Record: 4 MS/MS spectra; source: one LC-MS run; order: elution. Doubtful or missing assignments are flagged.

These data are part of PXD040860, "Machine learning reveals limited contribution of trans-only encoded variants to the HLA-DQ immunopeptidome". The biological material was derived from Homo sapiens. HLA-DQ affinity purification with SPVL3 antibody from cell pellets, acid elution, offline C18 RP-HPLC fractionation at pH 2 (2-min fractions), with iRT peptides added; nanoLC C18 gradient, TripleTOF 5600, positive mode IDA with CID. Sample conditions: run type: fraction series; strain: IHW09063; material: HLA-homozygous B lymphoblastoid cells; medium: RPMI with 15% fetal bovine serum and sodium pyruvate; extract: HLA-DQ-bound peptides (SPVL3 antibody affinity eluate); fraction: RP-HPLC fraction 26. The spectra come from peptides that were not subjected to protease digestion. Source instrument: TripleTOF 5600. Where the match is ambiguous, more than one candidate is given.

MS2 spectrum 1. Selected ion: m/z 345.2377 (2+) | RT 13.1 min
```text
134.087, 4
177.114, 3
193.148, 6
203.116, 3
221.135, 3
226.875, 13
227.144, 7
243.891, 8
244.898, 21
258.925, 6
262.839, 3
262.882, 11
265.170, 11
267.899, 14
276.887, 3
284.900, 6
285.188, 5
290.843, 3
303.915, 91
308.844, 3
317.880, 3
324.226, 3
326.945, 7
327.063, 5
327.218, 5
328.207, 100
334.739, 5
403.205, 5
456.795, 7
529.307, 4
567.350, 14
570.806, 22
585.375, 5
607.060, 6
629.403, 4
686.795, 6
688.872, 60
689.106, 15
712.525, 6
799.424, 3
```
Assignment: no confident match

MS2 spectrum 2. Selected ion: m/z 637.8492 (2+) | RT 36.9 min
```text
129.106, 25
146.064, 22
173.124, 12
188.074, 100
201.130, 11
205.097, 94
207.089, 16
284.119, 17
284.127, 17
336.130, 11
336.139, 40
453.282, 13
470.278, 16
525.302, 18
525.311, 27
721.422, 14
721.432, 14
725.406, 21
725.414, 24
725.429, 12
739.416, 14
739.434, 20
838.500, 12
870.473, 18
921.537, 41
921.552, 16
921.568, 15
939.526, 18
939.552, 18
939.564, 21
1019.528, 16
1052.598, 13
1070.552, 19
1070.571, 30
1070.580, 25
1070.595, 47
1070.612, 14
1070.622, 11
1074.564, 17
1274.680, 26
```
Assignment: unassigned

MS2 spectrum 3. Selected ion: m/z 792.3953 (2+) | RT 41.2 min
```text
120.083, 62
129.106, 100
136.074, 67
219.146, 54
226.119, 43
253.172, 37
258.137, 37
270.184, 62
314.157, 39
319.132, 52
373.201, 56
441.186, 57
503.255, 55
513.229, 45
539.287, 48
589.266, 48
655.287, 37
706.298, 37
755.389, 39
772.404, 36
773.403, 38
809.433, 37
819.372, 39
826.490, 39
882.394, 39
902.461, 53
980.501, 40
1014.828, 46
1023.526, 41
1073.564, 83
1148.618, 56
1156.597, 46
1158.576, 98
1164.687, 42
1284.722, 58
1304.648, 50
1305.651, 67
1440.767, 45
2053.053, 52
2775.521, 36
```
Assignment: none found

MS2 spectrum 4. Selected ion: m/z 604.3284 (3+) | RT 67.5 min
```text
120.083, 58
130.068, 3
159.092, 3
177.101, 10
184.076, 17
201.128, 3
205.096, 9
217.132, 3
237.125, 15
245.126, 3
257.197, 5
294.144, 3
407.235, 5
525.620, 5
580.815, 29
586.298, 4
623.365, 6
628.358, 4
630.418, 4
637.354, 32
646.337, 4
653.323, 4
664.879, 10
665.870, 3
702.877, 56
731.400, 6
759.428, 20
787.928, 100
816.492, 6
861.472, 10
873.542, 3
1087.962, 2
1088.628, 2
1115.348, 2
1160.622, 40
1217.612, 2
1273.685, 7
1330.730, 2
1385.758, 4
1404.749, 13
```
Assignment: FRKVVWGTADIMIGFA
Estimated probability: 0.99
Lower-ranked matches: nothing close
Calculated monoisotopic mass: 1809.9600 Da | Intensity explained: 82%
Peaks accounted for: 120.083 (Imm-F); 159.092 (Imm-W); 177.101 (internal GF-28); 205.096 (internal GF); 237.125 (y2); 294.144 (y3); 407.235 (y4); 580.815 (b10^2+); 628.358 (b11-18^2+); 630.418 (b5); 637.354 (b11^2+); 702.877 (b12^2+); 759.428 (b13^2+); 787.928 (b14^2+); 816.492 (b6); 861.472 (b15^2+); 1160.622 (b10); 1273.685 (b11); 1404.749 (b12)